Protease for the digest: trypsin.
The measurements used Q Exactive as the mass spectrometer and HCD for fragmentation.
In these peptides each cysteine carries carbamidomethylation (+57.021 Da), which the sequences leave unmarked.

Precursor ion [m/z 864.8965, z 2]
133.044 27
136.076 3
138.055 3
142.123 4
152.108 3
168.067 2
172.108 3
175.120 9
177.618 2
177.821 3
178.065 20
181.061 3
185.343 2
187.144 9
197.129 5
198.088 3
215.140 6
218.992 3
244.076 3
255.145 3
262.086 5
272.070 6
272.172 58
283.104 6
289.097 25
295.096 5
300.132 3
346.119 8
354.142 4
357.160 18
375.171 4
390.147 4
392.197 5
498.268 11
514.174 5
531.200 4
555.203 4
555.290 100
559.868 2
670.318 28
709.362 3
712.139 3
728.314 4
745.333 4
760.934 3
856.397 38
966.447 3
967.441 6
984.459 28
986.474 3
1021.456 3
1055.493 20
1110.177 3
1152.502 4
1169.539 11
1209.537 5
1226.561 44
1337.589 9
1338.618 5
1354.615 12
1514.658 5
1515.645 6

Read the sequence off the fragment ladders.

The precursor appears at m/z 864.8965 with charge 2+; its neutral mass is 1727.778 Da.

y ladder as read from the C-terminus, with water plus a proton (19.018) as the base:
y1 175.120: +156.102 = R
y2 272.172: +97.052 = P
y4 498.268: +226.096 = perhaps E + P (order unknown)
y5 555.290: +57.022 = G
y6 670.318: +115.028 = D
y7 856.397: +186.079 = W
y8 984.459: +128.062 = Q
y9 1055.493: +71.034 = A
y10 1169.539: +114.046 = N
y11 1226.561: +57.022 = G
y12 1354.615: +128.054 = Q
y13 1514.658: +160.043 = C(+57.02)
Gap between the last y ion and the whole peptide (MH+): 214.13 = perhaps L/I + T (order unknown)

b-ion series, N-terminus onward, starting at 1.007 (a proton):
b2 215.140: +214.133 = perhaps L/I + T (order unknown)
b3 375.171: +160.031 = C(+57.02)
b 745.333: +370.162 = a gap (residues unknown)

That gives <gap 214.133>CQGNAQWDG<gap 226.096>PR; these steps do not settle the rest.

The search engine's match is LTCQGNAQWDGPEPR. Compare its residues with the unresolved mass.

214.133: LT, 214.132 by calculation
226.096: PE, 226.095 by calculation
Total: 1727.769 Da calculated, 1727.778 Da from the precursor.

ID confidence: very strong, 99%
Fragment annotation: imm(C(cam)) = 133.044, y_1 = 175.120, a_2 = 187.144, b_2-18 = 197.129, b_2 = 215.140, int TC-18 = 244.076, y_2-17 = 255.145, int TC = 262.086, y_2 = 272.172, int CQ = 289.097, int QGN = 300.132, int CQG = 346.119, b_3-18 = 357.160, b_3 = 375.171, int TCQ = 390.147, y_4 = 498.268, y_5 = 555.290, y_6 = 670.318, b_7 = 745.333, y_7 = 856.397, y_8-18 = 966.447, y_8 = 984.459, y_9 = 1055.493, y_10-17 = 1152.502, y_10 = 1169.539, y_11-17 = 1209.537, y_11 = 1226.561, y_12-17 = 1337.589, y_12 = 1354.615, y_13 = 1514.658